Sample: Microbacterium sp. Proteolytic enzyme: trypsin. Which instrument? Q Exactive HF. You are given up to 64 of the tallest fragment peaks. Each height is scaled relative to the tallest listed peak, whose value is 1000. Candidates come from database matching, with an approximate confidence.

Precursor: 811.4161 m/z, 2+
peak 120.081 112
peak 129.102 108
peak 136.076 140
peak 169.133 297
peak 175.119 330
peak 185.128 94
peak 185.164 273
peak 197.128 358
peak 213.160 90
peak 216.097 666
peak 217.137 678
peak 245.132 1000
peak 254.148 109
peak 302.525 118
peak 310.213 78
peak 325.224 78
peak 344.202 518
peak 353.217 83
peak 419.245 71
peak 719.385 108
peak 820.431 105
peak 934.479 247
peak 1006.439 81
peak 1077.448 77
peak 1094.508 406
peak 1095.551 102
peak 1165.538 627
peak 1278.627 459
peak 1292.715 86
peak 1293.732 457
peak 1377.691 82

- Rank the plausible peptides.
  MLVIAC[Carbamidomethyl]NTASAAMLR
Reliability: very high

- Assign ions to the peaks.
  y_1 175.12
internal-IA 185.13
internal-LV-CO 185.16
internal-LV 213.16
internal-NT 216.10
a_2 217.14
b_2 245.13
b_3 344.20
y_3 419.25
y_7 719.39
y_8 820.43
y_9 934.48
y_10 1094.51
y_11 1165.54
y_12 1278.63
y_13 1377.69